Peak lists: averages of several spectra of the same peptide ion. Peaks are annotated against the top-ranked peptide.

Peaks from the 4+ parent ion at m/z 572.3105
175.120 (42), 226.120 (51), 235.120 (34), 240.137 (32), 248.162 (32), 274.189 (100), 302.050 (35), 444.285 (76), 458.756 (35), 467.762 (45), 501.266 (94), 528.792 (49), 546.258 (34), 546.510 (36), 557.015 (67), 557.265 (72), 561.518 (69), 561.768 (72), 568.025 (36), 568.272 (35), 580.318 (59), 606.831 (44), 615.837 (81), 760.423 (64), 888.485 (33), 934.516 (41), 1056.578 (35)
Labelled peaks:
y(2)+	248.162
y(4)+	444.285
y(7)+	760.423
y(8)+	888.485
y(10)+	1056.578
y(10)++	528.792
b(9)+	934.516
b(9)++	467.762
b(11)++	580.318
b(12)++	615.837
b(2)-H2O+	240.137
b(9)-H2O++	458.756
b(12)-H2O++	606.831
int PQ	226.120
Suggested sequence: EKSPRPAPAPQAPAQNTTPVTK
Certainty: high
Also possible: none
Mods: none
Chemical formula: C99H164N30O32
Calculated mass: 2285.2128 Da

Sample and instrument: The sample under study is from Escherichia coli. Precursor fragmentation: HCD.